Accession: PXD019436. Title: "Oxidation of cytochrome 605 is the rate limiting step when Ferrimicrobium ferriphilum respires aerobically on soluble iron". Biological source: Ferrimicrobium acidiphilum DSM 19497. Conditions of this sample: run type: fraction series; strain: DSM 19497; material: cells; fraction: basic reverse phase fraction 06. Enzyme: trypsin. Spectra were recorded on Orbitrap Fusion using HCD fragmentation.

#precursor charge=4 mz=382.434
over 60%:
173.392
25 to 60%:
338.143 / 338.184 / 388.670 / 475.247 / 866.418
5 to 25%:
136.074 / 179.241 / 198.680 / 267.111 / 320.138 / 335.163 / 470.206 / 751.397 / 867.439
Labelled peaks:
* 136.074 = imm(Y)
* 267.111 = b2
* 320.138 = b3-H2O
* 335.163 = y7+++
* 338.143 = b3
* 338.184 = y2
* 388.670 = b7++
* 470.206 = b8++
* 475.247 = y3
* 751.397 = y5
* 866.418 = y6
Assignment: HEAVSHDYLHYR
Match confidence: 0.99
Cleavages seen: 8 of 11
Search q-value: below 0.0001
Source protein: Tyrosine phenol-lyase (tpl, A0A0D8FQH8)
Position in protein: 308-319
Taxon: Ferrimicrobium acidiphilum
Precursor neutral mass: 1525.707 Da
Specificity: one end was not made by the enzyme
Residues whose order the peaks leave open: H1-E2, V4-S5, Y11-R12